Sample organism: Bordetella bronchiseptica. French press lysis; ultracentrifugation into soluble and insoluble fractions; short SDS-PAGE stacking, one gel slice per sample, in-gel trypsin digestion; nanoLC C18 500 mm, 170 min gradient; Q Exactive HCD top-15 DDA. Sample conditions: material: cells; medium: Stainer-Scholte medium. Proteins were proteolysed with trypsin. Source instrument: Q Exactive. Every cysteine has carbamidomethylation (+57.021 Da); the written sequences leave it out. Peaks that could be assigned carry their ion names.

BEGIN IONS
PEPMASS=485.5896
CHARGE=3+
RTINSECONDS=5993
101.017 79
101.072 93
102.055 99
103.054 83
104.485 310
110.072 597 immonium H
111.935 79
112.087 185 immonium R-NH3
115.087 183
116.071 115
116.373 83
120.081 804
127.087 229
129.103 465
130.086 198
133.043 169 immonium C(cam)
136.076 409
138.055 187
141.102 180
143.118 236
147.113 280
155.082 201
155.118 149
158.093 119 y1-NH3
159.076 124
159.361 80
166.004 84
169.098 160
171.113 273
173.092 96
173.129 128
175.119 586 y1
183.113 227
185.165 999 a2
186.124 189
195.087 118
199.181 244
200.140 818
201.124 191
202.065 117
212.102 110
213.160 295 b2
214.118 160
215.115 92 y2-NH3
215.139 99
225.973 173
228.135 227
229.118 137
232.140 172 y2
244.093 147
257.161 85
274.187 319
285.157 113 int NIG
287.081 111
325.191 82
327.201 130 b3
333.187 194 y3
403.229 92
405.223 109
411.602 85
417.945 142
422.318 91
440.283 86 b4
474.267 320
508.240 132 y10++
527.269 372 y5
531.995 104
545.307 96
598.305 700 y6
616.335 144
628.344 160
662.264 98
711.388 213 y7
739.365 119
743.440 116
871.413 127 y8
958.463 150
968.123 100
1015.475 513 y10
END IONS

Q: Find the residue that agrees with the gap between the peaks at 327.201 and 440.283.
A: The difference is 113.082, which corresponds to leucine or isoleucine (L/I), residue mass 113.084.

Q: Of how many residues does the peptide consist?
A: 14 amino acid residues.

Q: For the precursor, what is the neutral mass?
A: 1453.747 Da, obtained as 3 × (m/z − 1.00728).

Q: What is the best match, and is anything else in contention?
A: IVNIGSCLAGHTGR (0.99)